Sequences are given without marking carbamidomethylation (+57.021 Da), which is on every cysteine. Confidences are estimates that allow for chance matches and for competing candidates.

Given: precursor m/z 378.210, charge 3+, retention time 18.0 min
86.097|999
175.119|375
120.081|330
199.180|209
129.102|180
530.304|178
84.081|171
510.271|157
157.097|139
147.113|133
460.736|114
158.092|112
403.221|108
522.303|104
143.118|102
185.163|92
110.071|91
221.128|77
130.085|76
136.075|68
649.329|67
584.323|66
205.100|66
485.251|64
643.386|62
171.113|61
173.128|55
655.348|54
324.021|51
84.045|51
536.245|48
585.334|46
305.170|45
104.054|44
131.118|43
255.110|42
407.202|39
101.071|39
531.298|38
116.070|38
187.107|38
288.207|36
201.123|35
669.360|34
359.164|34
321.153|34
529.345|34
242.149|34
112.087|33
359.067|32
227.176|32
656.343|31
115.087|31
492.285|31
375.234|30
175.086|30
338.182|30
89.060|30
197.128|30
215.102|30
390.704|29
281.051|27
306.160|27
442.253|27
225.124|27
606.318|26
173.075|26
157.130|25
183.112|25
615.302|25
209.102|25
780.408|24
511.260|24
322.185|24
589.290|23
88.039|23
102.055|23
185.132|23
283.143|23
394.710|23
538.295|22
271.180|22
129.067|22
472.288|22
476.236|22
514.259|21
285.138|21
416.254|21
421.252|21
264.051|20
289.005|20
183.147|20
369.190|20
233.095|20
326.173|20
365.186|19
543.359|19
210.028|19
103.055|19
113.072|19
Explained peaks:
175.119  y(1) +R
306.160  y(2) +M
407.202  y(3) +T
536.245  y(4) +E
649.329  y(5) +L
403.221  y(6)++ +R
460.736  y(7)++ +D
510.271  y(8)++ +V
158.092  y(1)-NH3
394.710  y(6)-NH3++
185.163  a(2)
514.259  internal DRLE
84.045  E-H2O immonium
86.097  L/I immonium
88.039  D immonium
102.055  E immonium
104.054  M immonium
112.087  R-NH3 immonium
Plausible peptides:
1. LVDRLETMR	confident
Modifications: none; Share of listed intensity explained: 37%; Bonds covered: 8 of 8; Protein match: Rabphilin-3A (Rph3a, P47708); Location: 75-83; Taxon: Mus musculus; Order taken from the database: none

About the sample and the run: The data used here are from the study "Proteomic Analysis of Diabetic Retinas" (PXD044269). The material is from Mus musculus. Conditions of this sample: strain: C57BL/6J; material: retina; extract: global proteome (no glycan enrichment). Digested with trypsin. Fragmentation by HCD; spectra measured on LTQ Orbitrap Velos.